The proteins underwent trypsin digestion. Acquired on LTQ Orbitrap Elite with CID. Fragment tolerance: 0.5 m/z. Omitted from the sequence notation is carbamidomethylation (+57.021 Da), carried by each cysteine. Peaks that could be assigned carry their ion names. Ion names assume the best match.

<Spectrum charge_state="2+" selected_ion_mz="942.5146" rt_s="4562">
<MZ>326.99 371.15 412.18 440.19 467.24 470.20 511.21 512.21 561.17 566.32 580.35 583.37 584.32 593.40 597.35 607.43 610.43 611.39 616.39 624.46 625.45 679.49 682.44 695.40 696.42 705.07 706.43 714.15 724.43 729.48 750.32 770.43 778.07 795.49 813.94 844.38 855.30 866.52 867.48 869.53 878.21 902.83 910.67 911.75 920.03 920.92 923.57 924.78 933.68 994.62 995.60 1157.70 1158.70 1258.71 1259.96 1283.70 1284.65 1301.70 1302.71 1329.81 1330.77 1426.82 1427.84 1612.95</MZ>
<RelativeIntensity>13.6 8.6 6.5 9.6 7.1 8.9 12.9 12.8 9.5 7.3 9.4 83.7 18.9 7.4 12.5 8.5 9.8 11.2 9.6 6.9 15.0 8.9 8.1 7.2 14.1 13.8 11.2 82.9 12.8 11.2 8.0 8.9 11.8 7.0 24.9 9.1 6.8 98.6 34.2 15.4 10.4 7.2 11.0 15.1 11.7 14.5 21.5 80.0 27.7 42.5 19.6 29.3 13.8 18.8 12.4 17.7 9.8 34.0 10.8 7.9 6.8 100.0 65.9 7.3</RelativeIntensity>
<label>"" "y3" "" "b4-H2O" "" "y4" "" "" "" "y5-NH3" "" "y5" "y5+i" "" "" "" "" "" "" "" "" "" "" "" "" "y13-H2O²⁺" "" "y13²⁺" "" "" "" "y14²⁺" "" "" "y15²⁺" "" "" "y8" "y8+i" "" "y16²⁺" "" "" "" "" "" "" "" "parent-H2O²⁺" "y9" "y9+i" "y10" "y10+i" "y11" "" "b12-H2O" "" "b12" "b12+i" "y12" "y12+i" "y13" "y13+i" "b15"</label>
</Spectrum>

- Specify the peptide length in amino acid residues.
  17 amino acid residues.

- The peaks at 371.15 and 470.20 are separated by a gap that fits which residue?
  Gap 99.05: valine (V), residue mass 99.07.

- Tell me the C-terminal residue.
  Arginine, R.

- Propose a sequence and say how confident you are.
  1) EQSLPATYKPADLVVPR [99%]

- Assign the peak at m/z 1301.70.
  m/z 1301.70, ion b12, the first 12 residues (EQSLPATYKPAD), charge 1+.

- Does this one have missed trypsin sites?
  Missed cleavages: none.